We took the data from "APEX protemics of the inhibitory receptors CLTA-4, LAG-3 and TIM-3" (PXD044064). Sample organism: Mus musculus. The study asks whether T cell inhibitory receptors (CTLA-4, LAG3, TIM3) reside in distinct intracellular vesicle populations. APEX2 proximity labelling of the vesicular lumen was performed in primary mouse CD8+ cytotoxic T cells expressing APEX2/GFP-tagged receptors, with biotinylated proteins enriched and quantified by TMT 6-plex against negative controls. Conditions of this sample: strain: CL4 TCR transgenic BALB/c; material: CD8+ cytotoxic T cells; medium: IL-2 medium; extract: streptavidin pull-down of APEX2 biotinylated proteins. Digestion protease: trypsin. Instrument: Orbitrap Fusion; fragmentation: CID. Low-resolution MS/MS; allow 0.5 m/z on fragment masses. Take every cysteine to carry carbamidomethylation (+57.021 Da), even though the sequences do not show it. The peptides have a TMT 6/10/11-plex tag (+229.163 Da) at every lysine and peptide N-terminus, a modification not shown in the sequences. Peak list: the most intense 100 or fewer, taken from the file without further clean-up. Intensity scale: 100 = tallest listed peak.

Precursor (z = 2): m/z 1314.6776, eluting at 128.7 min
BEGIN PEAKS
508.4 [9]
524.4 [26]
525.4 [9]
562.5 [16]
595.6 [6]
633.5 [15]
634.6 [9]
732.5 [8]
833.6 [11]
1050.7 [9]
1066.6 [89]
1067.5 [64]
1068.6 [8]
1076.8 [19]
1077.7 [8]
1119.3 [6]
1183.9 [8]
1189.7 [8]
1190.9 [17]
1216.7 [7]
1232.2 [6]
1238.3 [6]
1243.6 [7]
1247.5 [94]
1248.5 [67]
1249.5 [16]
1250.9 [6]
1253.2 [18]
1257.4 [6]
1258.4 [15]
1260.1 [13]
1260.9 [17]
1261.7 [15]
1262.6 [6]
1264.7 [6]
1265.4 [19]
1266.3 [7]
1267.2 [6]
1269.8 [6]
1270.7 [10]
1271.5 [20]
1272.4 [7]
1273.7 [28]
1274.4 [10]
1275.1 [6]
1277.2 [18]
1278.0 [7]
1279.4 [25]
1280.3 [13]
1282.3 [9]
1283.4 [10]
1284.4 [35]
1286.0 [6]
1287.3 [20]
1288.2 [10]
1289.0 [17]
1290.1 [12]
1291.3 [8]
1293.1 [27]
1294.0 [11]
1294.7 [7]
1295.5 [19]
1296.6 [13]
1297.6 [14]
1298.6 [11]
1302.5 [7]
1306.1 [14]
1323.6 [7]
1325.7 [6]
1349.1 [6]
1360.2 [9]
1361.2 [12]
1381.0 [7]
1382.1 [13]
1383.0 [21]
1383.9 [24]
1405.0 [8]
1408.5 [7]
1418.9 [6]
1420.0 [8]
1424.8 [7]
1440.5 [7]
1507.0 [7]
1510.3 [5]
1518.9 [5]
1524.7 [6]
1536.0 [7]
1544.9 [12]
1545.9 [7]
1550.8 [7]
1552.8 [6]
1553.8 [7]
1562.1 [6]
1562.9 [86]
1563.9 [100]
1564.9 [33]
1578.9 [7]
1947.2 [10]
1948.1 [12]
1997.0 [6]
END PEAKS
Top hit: YDSAP[Oxidation]ATDGSGTALGWTVAWK (prob. 0.60); alternatively something unlisted (prob. 0.40)
Neutral mass: 2627.341 Da
Fragment matches: 508.4 b2, 562.5 y2, 633.5 y3, 732.5 y4, 833.6 y5, 1066.6 b8, 1067.5 b8 M+1, 1076.8 y7, 1077.7 y7 M+1, 1189.7 y8, 1260.9 y9, 1261.7 y9 M+1, 1306.1 precursor-H2O²⁺, 1418.9 y11, 1544.9 y13-H2O, 1552.8 b14, 1553.8 b14 M+1, 1562.9 y13, 1563.9 y13 M+1